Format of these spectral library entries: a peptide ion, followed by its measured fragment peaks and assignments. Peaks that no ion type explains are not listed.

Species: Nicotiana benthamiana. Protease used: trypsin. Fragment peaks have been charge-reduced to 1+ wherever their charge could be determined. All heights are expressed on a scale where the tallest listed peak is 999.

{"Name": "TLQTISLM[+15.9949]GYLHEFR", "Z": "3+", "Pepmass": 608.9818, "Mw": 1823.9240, "peakList": [[101.0708,304,"imm(Q)"],[102.0549,122,"imm(E)"],[110.0712,101,"imm(H)"],[120.0807,426,"imm(F)"],[136.0756,203,"imm(Y)"],[173.1284,150,"internal-IS-CO"],[175.1189,163,"y1"],[187.1440,999,"a2"],[197.1281,66,"b2-H2O"],[201.1232,153,"internal-IS"],[212.1024,88,"internal-QT-H2O"],[215.1390,282,"b2"],[230.1136,66,"internal-QT"],[242.1498,55,"internal-LQ"],[284.1604,125,"internal-TIS-H2O"],[296.1972,103,"internal-ISL-H2O"],[302.1711,92,"internal-TIS"],[314.2090,49,"internal-ISL"],[322.1877,156,"y2"],[325.1870,53,"b3-H2O"],[343.1980,82,"b3"],[426.2364,43,"b4-H2O"],[451.2301,83,"y3"],[588.2911,208,"y4"],[701.3727,203,"y5"],[796.8989,64,"y13-H2O++"],[805.9061,56,"y13++"],[864.4379,49,"y6"],[904.4774,57,"b8"],[921.4575,372,"y7"],[1004.4988,181,"y8-CH4SO"],[1068.4954,316,"y8"],[1117.5842,63,"y9-CH4SO"],[1181.5767,145,"y9"],[1204.6095,239,"y10-CH4SO"],[1268.6089,586,"y10"],[1381.6924,161,"y11"],[1482.7405,169,"y12"],[1592.7880,185,"y13-H2O"]]}
Estimated probability: 0.99

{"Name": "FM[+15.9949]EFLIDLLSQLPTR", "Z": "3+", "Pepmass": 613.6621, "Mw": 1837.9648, "peakList": [[101.0708,28,"imm(Q)"],[120.0806,82,"imm(F)"],[173.1284,13,"internal-LS-CO"],[175.1189,65,"y1"],[183.1125,10,"internal-LS-H2O"],[187.1134,28,"y3++"],[199.1802,33,"internal-LI-CO"],[201.1231,63,"internal-LS"],[216.0976,79,"internal-SQ"],[227.1753,27,"internal-LI"],[229.1181,90,"internal-ID"],[276.1664,12,"y2"],[277.0841,26,"internal-M[+15.9949]E"],[277.1184,19,"internal-EF"],[295.1107,76,"b2"],[298.6792,18,"y5-H2O++"],[329.1815,28,"internal-LSQ"],[342.2016,36,"internal-LID"],[351.2012,10,"y6++"],[356.1927,60,"y3-NH3"],[373.2191,410,"y3"],[390.2020,23,"internal-EFL"],[424.1535,116,"b3"],[469.2764,14,"y4-NH3"],[486.3032,258,"y4"],[507.2251,10,"b4-CH4SO"],[537.2350,54,"internal-M[+15.9949]EFL"],[543.2256,35,"a4"],[571.2219,128,"b4"],[596.3459,11,"y5-H2O"],[597.3351,33,"y5-NH3"],[620.3083,22,"b5-CH4SO"],[656.3098,61,"a5"],[666.2956,15,"b5-H2O"],[683.3849,19,"y6-H2O"],[684.3050,260,"b5"],[684.3699,29,"y6-NH3"],[701.3930,999,"y6"],[769.3927,29,"a6"],[796.4656,26,"y7-H2O"],[797.3875,128,"b6"],[814.4766,316,"y7"],[848.4159,25,"b7-CH4SO"],[894.4055,21,"b7-H2O"],[912.4156,479,"b7"],[927.5603,53,"y8"],[961.5007,23,"b8-CH4SO"],[997.5046,15,"a8"],[1024.5754,15,"y9-H2O"],[1025.4987,152,"b8"],[1042.5865,86,"y9"]]}
Estimated probability: 0.99

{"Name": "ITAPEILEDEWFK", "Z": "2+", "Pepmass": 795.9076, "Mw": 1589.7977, "peakList": [[102.0548,107,"imm(E)"],[120.0807,133,"imm(F)"],[129.1021,74,"y1-H2O"],[130.0863,47,"y1-NH3"],[141.1021,28,"internal-AP-CO"],[147.1127,145,"y1"],[159.0917,34,"imm(W)"],[169.0975,36,"internal-AP"],[187.1440,98,"a2"],[197.1283,287,"b2-H2O"],[199.1074,73,"internal-PE-CO"],[199.1803,155,"internal-IL-CO"],[215.1390,125,"b2"],[227.1026,220,"internal-PE"],[227.1752,108,"internal-IL"],[243.1339,47,"internal-EI"],[268.1655,171,"b3-H2O"],[294.1809,65,"y2"],[298.1400,52,"internal-APE"],[340.1866,94,"internal-PEI"],[411.2248,23,"internal-APEI"],[453.2695,24,"internal-PEIL"],[480.2623,36,"y3"],[609.3025,30,"y4"],[644.3178,32,"y10-H2O++"],[697.3408,29,"internal-PEILED"],[724.3321,34,"y5"],[853.3702,165,"y6"],[966.4541,291,"y7"],[1079.5405,296,"y8"],[1208.5825,146,"y9"],[1305.6351,999,"y10"],[1376.6724,276,"y11"],[1477.7310,66,"y12"]]}
Estimated probability: 0.99